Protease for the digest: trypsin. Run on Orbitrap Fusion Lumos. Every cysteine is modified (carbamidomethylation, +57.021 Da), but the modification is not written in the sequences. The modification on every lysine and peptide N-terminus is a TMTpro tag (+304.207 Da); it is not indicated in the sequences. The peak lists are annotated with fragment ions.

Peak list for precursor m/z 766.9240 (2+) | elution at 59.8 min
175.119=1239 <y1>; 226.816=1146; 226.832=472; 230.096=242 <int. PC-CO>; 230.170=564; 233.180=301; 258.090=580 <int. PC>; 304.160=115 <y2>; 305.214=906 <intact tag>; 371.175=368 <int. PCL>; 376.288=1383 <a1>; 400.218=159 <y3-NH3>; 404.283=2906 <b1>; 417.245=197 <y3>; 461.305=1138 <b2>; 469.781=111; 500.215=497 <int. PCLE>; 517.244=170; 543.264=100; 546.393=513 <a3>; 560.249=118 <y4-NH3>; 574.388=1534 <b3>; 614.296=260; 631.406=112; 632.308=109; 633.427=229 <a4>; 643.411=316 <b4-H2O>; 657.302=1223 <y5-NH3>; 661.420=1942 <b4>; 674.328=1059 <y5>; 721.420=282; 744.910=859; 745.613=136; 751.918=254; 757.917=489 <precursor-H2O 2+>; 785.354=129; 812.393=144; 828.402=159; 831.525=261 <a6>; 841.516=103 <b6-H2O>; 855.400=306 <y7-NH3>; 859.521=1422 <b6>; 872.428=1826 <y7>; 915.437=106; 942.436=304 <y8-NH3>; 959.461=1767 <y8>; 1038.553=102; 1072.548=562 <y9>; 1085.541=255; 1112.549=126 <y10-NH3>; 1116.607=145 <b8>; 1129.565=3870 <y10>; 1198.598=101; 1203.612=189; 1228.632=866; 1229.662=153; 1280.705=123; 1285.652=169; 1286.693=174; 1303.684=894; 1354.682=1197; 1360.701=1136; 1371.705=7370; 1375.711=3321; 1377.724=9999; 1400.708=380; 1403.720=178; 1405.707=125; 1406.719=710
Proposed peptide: VGLSPTPCLER [99%]
Chemical formula: C60[13C]7H114N16[15N]2O20S | Matched intensity: 46% | Bonds covered: 8 of 10 | Residues the ladder does not order: P5-T6, P7-C8